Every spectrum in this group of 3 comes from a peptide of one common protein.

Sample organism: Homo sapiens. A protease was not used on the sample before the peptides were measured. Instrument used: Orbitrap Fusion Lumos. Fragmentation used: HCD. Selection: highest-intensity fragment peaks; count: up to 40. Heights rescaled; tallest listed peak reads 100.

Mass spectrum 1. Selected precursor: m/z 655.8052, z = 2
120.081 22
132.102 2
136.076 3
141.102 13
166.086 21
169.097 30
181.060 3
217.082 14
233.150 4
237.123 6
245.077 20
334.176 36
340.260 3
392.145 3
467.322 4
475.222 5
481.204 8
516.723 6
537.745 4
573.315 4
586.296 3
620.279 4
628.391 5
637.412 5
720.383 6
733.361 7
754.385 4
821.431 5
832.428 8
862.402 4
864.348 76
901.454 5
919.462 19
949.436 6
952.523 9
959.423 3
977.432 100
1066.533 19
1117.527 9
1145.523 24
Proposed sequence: DEFSGRGDLPAF (99%)
Fragment ions: immonium F = 120.081; internal PA-28 = 141.102; y1 = 166.086; internal PA = 169.097; a2 = 217.082; y2 = 237.123; b2 = 245.077; y3 = 334.176; b3 = 392.145; b10(2+) = 537.745; y8 = 832.428; b8 = 864.348; y9-18 = 901.454; y9 = 919.462; a9 = 949.436; b9-18 = 959.423; b9 = 977.432; y10 = 1066.533; a11 = 1117.527; b11 = 1145.523

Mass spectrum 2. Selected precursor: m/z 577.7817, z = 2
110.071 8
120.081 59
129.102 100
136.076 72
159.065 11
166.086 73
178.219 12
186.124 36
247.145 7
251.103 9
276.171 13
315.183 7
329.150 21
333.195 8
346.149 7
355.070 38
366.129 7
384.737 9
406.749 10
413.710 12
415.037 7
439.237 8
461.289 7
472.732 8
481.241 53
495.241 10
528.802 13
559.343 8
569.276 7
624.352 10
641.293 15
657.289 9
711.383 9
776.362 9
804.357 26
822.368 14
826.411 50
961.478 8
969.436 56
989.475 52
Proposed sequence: GKFKYSDYF (99%)
Fragment ions: immonium F = 120.081; immonium Y = 136.076; y1 = 166.086; b2 = 186.124; internal YS = 251.103; internal KF = 276.171; b3-18 = 315.183; y2 = 329.150; b3 = 333.195; internal YSD = 366.129; b7(2+) = 413.710; internal FKY = 439.237; b4 = 461.289; b8(2+) = 495.241; b5 = 624.352; b6 = 711.383; y6-18 = 804.357; y6 = 822.368; b7 = 826.411; a8 = 961.478; y7 = 969.436; b8 = 989.475

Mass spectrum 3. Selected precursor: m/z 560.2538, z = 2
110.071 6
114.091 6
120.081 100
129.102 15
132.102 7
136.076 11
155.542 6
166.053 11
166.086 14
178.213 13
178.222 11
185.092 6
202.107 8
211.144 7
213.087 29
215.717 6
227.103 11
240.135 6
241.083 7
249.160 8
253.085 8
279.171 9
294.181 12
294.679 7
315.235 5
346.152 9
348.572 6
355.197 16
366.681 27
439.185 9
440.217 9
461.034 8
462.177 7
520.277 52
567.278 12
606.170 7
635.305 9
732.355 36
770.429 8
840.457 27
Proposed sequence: (pyro)-QEFPDPEKF (99%)
Fragment ions: immonium F = 120.081; y1 = 166.086; a2 = 213.087; internal PE = 227.103; b2 = 241.083; y2 = 294.181; internal PEK = 355.197; y6(2+) = 366.681; internal PDPE = 439.185; y7(2+) = 440.217; y4 = 520.277; internal PDPEK = 567.278; y5 = 635.305; y6 = 732.355

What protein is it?
Cytochrome P450 2E1 (CYP2E1, P05181).

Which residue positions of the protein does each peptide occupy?
DEFSGRGDLPAF (95-106), QEFPDPEKF (401-409), GKFKYSDYF (419-427).

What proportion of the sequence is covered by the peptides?
Covered residues: 30/493 (6%).